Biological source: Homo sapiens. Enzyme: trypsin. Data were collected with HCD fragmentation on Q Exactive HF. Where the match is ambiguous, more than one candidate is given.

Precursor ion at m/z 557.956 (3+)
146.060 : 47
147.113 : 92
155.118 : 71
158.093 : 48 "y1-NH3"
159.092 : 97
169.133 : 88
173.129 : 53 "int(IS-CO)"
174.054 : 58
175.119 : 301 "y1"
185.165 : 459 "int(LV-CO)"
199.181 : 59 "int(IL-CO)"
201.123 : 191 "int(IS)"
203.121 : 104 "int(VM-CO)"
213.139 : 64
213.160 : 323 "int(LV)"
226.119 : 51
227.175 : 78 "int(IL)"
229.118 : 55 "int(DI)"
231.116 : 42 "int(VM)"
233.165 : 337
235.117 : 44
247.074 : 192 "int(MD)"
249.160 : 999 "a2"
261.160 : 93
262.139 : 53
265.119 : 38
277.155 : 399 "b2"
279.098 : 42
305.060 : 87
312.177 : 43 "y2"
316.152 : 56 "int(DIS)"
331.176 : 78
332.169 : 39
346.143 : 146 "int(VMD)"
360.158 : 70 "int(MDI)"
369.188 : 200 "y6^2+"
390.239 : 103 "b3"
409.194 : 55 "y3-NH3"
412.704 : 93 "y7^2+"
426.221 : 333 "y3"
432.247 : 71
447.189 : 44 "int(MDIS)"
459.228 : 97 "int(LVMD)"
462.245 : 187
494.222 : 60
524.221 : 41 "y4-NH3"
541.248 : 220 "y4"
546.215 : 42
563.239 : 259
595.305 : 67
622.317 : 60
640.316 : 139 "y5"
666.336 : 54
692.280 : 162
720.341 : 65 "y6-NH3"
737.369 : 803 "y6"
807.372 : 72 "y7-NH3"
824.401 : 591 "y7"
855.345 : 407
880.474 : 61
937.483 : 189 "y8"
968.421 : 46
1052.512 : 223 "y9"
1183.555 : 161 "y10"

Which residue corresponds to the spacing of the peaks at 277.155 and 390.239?
The gap comes to 113.084. The residue that fits is leucine or isoleucine (L/I), residue mass 113.084.

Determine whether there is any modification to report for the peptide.
No, none to report.

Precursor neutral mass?
Result 1670.846 Da; calc: (m/z − 1.00728) × 3.

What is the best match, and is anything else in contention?
* YILVMDISPVDNHR - 99%

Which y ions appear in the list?
y1, y2, y3, y4, y5, y6, y7, y8, y9 and y10.

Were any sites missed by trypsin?
No site was missed.

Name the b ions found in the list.
b2 and b3.

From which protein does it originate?
MAX gene-associated protein (MGA, Q8IWI9), residues 121 to 134.